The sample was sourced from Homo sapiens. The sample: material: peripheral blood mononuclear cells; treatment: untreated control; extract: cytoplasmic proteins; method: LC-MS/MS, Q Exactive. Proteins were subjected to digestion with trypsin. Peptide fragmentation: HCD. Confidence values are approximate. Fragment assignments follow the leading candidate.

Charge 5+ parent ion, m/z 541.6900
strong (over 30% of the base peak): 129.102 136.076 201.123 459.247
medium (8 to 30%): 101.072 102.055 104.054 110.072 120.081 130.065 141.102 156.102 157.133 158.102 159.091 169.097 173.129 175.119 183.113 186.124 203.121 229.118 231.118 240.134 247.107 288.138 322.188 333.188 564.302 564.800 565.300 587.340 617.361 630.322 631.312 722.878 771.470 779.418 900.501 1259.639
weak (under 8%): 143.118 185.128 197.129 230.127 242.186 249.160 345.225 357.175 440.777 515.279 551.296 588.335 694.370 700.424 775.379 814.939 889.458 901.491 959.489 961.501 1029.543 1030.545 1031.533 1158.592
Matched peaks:
- 175.119: y1 +R
- 322.188: y2 +F
- 459.247: y3 +H
- 230.127: y3^2
- 587.340: y4 +K
- 700.424: y5 +L
- 771.470: y6 +A
- 900.501: y7 +E
- 1029.543: y8 +E
- 515.279: y8^2
- 1158.592: y9 +E
- 1259.639: y10 +T
- 630.322: y10^2
- 694.370: y11^2 +K
- 722.878: y12^2 +G
- 779.418: y13^2 +L
- 814.939: y14^2 +A
- 229.118: b2 +DI
- 357.175: b3 +Q
- 565.300: b10-H2O^2
- 201.123: a2
- 157.133: internal-LA-CO
- 185.128: internal-LA
- 186.124: internal-GK
- 242.186: internal-LK
- 101.072: Q immonium
- 102.055: E immonium
- 110.072: H immonium
- 120.081: F immonium
- 136.076: Y immonium
- 1030.545: y8 13C
Possible peptides: {"DIQYLKDSLALGKTEEEALKHFR": 0.99}
Molecular formula: C121H194N32O38 | Monoisotopic mass: 2703.4232 Da | Mass error: -3.5 ppm | Protein match: Phosphatidylinositol 4,5-bisphosphate 3-kinase catalytic subunit delta isoform (PIK3CD, O00329) | Protein positions: 994-1016 | Organism: Homo sapiens | Precursor neutral mass: 2703.414 Da